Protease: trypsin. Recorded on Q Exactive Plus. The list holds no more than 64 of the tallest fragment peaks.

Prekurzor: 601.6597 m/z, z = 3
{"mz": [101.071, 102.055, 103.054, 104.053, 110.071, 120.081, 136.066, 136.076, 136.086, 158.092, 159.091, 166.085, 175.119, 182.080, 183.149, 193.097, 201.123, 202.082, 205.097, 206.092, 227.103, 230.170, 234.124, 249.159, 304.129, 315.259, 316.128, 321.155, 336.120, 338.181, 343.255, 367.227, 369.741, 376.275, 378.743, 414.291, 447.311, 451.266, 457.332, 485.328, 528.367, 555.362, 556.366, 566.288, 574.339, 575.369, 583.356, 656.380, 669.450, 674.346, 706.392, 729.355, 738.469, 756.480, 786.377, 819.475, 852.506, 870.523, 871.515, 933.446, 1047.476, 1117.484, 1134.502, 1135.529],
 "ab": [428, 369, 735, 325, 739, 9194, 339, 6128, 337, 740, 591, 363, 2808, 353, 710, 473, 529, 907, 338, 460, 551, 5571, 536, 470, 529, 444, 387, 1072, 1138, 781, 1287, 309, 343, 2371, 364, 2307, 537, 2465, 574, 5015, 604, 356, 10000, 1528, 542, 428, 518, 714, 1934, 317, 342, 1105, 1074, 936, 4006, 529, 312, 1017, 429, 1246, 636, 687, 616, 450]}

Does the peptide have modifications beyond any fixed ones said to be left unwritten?
Yes, as follows: a TMT 6/10/11-plex tag on the N-terminus.

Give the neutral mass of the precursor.
With 1.00728 as the proton mass, (m/z − 1.00728) × 3 = 1801.957 Da.

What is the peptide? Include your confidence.
1. [+229.1629]-LAAAISNFGYDLYR (0.99)

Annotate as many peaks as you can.
mz,ion
120.081,imm(F)
136.076,imm(Y)
158.092,y1-NH3
175.119,y1
201.123,IS internal
202.082,SN internal
205.097,FG internal
230.170,whole tag
315.259,a1
321.155,y2-NH3
336.120,GYD internal
338.181,y2
343.255,b1
414.291,b2
451.266,y3
457.332,a3
485.328,b3
528.367,a4
556.366,b4
566.288,y4
669.450,b5
729.355,y5
738.469,b6-H2O
756.480,b6
786.377,y6
852.506,b7-H2O
870.523,b7
933.446,y7
1117.484,y9-NH3

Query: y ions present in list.
y1, y2, y3, y4, y5, y6 and y7.